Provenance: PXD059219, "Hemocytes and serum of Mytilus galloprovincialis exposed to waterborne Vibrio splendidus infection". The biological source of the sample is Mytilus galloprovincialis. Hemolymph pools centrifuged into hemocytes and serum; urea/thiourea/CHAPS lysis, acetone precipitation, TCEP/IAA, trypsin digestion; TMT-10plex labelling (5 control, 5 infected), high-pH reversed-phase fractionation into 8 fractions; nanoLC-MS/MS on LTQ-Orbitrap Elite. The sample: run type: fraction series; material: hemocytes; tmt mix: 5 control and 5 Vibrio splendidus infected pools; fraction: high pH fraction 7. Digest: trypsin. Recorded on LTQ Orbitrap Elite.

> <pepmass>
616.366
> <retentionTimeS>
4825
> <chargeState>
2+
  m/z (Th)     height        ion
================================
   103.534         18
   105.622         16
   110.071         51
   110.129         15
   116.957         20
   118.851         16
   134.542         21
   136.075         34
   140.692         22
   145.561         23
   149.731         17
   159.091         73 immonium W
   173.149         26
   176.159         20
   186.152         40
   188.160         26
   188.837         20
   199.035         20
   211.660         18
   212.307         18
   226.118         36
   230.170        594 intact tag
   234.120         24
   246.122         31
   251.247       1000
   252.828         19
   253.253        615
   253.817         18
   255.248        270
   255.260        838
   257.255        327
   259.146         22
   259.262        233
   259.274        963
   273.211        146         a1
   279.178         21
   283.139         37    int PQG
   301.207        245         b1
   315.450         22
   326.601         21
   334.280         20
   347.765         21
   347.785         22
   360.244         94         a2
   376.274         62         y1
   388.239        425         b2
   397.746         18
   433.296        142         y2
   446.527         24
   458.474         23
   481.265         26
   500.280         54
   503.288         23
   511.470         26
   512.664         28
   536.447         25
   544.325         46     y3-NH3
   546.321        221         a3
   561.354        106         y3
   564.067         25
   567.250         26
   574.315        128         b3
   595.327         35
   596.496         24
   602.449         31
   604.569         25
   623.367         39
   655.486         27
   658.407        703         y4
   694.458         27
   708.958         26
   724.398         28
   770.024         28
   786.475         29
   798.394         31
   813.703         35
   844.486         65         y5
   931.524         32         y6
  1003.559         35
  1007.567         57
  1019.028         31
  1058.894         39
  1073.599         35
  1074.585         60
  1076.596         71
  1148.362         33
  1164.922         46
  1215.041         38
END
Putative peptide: (tmt)-ASWPQGK(tmt), 0.99
Modified residues: a TMT 6/10/11-plex tag on the N-terminus and a TMT 6/10/11-plex tag on K7; Molecular formula: C51[13C]8H92N12[15N]2O14; Explained intensity: 34%; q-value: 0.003; Observed mass: 1230.717 Da; Termini: one end was not made by the enzyme; Order not shown by the fragments: none